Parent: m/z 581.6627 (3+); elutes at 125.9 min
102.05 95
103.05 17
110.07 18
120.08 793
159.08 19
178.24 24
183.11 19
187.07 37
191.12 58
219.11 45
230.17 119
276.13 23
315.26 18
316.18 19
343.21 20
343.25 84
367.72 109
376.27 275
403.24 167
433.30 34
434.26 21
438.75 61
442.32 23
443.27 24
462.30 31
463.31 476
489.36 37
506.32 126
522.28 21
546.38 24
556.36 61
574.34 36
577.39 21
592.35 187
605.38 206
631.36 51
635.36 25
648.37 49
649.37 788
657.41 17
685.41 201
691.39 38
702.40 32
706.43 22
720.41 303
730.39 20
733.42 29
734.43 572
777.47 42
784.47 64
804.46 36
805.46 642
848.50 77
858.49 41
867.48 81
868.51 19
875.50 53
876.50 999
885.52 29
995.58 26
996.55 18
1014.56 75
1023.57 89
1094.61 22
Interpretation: [+229.1629]-LYVEAAFAGESK[+229.1629] (0.99)
Modifications: a TMT 6/10/11-plex tag on the N-terminus and a TMT 6/10/11-plex tag on K12
Elemental formula: C75[13C]8H129N15[15N]2O23
Monoisotopic mass: 1741.9656 Da
Error: +0.4 ppm
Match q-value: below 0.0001
Observed mass: 1741.966 Da
Fragment ions:
102.05  imm(E)
120.08  imm(F)
159.08  internal GE-CO
187.07  internal GE
191.12  internal AF-CO
219.11  internal AF
230.17  whole tag
276.13  internal FAG
315.26  a1
316.18  y4-H2O^2
343.25  b1
376.27  y1
463.31  y2
506.32  b2
574.34  y3-H2O
577.39  a3
592.35  y3
605.38  b3
631.36  y4-H2O
649.37  y4
702.40  y5-H2O
706.43  a4
720.41  y5
734.43  b4
777.47  a5
805.46  b5
848.50  a6
858.49  b6-H2O
876.50  b6
995.58  a7
1023.57  b7
1094.61  b8

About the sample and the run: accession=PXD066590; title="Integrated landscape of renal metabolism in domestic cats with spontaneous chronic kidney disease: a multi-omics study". Sample species: Felis catus. Sample details: material: kidney cortex. enzyme=trypsin. Instrument for these spectra: Orbitrap Fusion Lumos.